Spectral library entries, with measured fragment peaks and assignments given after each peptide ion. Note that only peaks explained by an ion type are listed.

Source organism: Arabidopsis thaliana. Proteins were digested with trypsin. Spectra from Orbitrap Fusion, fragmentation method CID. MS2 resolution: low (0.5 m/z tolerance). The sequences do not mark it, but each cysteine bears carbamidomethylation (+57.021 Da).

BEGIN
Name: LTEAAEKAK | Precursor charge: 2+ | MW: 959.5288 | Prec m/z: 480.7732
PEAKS
(848.47 : 27) (y8 M+1)
(847.41 : 106) (y8)
(815.56 : 36) (b8 M+1)
(814.49 : 109) (b8)
(746.42 : 657) (y7)
(618.39 : 46) (y6 M+1)
(617.37 : 275) (y6)
(615.25 : 53) (b6)
(546.26 : 214) (y5)
(471.86 : 1000) (precursor-H2O 2+)
(457.21 : 47) (y4-H2O)
(424.29 : 337) (y8 2+)
(373.70 : 158) (y7 2+)
(364.67 : 214) (y7-H2O 2+)
(346.24 : 98) (y3)
(326.12 : 116) (b3-H2O)
(309.22 : 29) (y6 2+)
(218.06 : 38) (y2)
(215.10 : 221) (b2)
(197.13 : 67) (b2-H2O)
(187.06 : 104) (a2)
END
Confidence in the match: 99%

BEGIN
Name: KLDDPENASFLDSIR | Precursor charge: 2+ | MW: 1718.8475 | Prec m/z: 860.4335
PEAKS
(1345.68 : 105) (b12)
(1248.72 : 1000) (y11)
(1022.62 : 75) (y9)
(908.52 : 72) (y8)
(851.46 : 400) (precursor-H2O 2+)
(838.60 : 73) (y7 M+1)
(837.57 : 136) (y7)
(796.44 : 66) (y14 2+)
(740.10 : 62) (y13 2+)
(698.41 : 58) (b6)
(624.83 : 159) (y11 2+)
(472.26 : 291) (b4)
(454.20 : 99) (b4-H2O)
(375.17 : 86) (y3)
END
Confidence in the match: 99%

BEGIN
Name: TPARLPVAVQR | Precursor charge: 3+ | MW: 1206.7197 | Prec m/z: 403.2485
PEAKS
(554.26 : 441) (y10 2+)
(539.29 : 80) (b5)
(505.24 : 487) (y9 2+)
(474.30 : 212) (y4 M+1)
(473.24 : 518) (y4)
(469.81 : 59) (y8 2+)
(397.51 : 127) (precursor-H2O 3+)
(369.91 : 1000) (y10 3+)
(368.35 : 850) (b7 2+)
(335.17 : 81) (y6 2+)
(318.76 : 239) (b6 2+)
(303.14 : 128) (y2)
(199.14 : 91) (b2)
(175.16 : 113) (y1)
END
Confidence in the match: 99%